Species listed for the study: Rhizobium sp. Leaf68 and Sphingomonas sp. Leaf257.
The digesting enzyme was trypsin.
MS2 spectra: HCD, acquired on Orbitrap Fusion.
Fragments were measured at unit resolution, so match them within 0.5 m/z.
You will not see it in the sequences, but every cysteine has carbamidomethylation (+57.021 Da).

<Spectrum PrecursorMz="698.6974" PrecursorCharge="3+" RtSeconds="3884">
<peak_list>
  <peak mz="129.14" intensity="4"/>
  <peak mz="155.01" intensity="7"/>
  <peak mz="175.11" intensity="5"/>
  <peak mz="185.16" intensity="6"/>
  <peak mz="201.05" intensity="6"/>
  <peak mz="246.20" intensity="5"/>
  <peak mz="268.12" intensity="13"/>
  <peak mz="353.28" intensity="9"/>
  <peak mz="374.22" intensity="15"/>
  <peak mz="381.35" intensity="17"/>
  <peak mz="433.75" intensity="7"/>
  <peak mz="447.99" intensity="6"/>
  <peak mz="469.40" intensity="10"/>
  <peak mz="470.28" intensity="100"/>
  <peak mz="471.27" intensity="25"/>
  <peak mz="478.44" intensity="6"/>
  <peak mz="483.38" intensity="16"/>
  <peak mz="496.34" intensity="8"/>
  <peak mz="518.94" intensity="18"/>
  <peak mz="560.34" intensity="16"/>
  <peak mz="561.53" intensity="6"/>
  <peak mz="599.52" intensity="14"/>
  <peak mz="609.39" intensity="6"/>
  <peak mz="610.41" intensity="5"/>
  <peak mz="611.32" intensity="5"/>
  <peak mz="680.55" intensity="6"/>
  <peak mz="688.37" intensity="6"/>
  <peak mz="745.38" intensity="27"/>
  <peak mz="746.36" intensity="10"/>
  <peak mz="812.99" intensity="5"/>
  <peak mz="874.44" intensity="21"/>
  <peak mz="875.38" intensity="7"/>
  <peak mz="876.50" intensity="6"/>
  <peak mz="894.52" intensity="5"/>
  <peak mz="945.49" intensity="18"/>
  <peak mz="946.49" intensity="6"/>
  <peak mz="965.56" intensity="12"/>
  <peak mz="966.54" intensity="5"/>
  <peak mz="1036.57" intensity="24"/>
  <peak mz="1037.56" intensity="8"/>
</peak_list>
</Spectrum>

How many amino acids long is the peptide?
Its length is 21 residues.

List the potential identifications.
VAIHTDVTGAALAEGQWGAAR, very high, 99%

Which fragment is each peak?
* 175.11 = y(1)
* 246.20 = y(2)
* 374.22 = y(4)
* 447.99 = b(9)^2+
* 483.38 = b(10)^2+
* 518.94 = b(11)^2+
* 560.34 = y(5)
* 561.53 = y(5) 13C
* 609.39 = a(6)
* 688.37 = y(6)
* 745.38 = y(7)
* 746.36 = y(7) 13C
* 874.44 = y(8)
* 875.38 = y(8) 13C
* 894.52 = b(9)
* 945.49 = y(9)
* 946.49 = y(9) 13C
* 965.56 = b(10)
* 966.54 = b(10) 13C
* 1036.57 = b(11)
* 1037.56 = b(11) 13C